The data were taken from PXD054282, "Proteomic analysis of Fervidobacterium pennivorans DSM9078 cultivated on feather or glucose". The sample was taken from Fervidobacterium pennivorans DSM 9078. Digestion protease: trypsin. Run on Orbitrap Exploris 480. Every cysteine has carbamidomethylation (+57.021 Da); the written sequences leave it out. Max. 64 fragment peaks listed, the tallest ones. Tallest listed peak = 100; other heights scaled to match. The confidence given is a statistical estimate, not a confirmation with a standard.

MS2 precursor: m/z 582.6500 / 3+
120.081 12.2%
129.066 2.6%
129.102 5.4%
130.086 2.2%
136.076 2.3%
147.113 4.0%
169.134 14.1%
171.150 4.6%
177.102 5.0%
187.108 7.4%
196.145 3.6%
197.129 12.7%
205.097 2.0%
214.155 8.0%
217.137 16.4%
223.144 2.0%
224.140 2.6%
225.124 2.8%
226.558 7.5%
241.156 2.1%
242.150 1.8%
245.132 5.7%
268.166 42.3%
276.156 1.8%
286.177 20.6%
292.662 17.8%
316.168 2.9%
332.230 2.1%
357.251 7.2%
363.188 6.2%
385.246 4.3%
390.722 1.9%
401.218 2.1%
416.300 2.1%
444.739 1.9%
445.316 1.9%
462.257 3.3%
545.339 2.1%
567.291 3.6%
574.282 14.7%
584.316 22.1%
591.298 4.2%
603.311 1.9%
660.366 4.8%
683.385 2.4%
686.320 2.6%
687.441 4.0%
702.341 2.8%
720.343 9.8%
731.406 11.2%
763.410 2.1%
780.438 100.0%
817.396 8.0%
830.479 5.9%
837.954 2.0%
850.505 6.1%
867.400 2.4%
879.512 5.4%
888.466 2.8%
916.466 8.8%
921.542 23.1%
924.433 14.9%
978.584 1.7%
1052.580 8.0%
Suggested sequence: AGEAGRGFAVVADEIRK
Reliability: probable, 90%
Formula: C75H124N24O24
Calculated mass: 1744.9220 Da
Error: +3.5 ppm
Intensity explained: 14%
Backbone bonds with an ion: 9 of 16
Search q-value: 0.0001
Annotated peaks:
ion	m/z
imm F	120.081
b2	129.066
y1-18	129.102
y1-17	130.086
y1	147.113
y3	416.300
y4	545.339
y5	660.366
y6	731.406
b9	817.396
y7	830.479
y16^2	837.954
a10	888.466
b10	916.466
Probable co-eluting peptide: VSVVPVPPTNR, charge 2, m/z 582.84; its peaks: b2 187.108, b3 286.177, b4 385.246, y5 584.316, y6 683.385, y7 780.438, y8 879.512